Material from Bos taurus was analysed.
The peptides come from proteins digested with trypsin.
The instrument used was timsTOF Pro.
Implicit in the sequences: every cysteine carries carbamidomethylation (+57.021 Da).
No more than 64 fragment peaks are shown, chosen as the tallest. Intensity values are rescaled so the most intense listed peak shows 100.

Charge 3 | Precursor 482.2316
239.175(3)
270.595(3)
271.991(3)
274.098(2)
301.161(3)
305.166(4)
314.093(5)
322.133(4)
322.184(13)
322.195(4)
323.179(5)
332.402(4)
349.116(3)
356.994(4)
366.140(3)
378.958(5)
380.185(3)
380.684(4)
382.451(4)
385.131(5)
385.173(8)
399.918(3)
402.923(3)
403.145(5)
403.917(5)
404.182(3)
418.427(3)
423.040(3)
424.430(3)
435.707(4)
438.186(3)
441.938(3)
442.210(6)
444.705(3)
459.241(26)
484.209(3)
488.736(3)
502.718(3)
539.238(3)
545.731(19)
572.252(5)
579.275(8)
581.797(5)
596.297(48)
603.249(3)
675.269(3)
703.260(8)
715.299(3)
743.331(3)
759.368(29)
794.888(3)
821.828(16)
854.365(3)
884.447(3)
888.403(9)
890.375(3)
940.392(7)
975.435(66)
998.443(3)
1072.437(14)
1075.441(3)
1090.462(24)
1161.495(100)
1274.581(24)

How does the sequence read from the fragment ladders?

The 3+ precursor ion, m/z 482.2316, has neutral mass 1443.673 Da.

y series, reading in from the C-terminus, initial value water plus a proton (19.018):
y2 322.184: +303.166 = a mass that would fit F + R
y3 459.241: +137.057 = H
y4 596.297: +137.056 = H
y5 759.368: +163.071 = Y
y6 888.403: +129.035 = E
y7 975.435: +87.032 = S
y8 1090.462: +115.027 = D
y9 1161.495: +71.033 = A
y10 1274.581: +113.086 = L/I
Step from the final y ion to the whole peptide (MH+): 170.10 = a mass that would fit A + V, or G + L/I

So far the sequence reads (170.10 Da)LADSEYHH(303.166 Da), with masses in place of the unread parts. Each L may be isoleucine.

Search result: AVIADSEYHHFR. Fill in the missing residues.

170.10 = AV (calculated 170.106)
303.166 = FR (calculated 303.170)
Calculated mass 1443.690 Da; observed 1443.673 Da.

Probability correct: 99%
Ions assigned:
  322.18 y2
  459.24 y3
  596.30 y4
  759.37 y5
  380.19 y5^2
  888.40 y6
  444.71 y6^2
  975.44 y7
  1090.46 y8
  545.73 y8^2
  1161.50 y9
  1274.58 y10
  579.28 y4-17
  572.25 y9-18^2
  274.10 ADS internal
  403.15 ADSE internal
  438.19 YHH internal